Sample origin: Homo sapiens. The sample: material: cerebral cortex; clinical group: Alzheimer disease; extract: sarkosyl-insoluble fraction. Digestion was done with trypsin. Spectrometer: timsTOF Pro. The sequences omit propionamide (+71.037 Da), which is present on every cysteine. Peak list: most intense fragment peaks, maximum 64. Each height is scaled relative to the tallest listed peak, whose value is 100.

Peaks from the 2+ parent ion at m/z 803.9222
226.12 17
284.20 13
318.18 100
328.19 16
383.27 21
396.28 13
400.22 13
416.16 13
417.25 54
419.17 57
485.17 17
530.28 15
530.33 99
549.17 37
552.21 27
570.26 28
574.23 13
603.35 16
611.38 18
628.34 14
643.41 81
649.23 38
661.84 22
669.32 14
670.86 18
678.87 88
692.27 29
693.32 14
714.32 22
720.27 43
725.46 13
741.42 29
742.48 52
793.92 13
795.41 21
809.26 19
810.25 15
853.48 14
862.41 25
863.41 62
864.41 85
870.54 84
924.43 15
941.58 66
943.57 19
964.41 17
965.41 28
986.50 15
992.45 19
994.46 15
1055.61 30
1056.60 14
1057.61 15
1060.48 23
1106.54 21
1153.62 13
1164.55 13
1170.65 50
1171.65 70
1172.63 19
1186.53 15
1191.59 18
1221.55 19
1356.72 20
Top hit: YSWDNAQVILVGNK
Match confidence: 50%
Runners-up: YSWDNAQVLLVGNK - 50%
The I/L forms fit the peaks equally well.
Fragment ions under the best match: 318.18 = y3; 530.33 = y5; 643.41 = y6; 742.48 = y7; 870.54 = y8; 941.58 = y9; 1055.61 = y10; 1170.65 = y11; 1356.72 = y12; 678.87 = y12²⁺; 552.21 = b4; 964.41 = b8; 400.22 = y4-NH3; 725.46 = y7-NH3; 1153.62 = y11-NH3; 419.17 = b3-H2O; 649.23 = b5-NH3; 720.27 = b6-NH3; 1060.48 = b9-NH3; 795.41 = parent-NH3²⁺; 383.27 = int. ILVG; 416.16 = int. WDN; 1171.65 = y11+i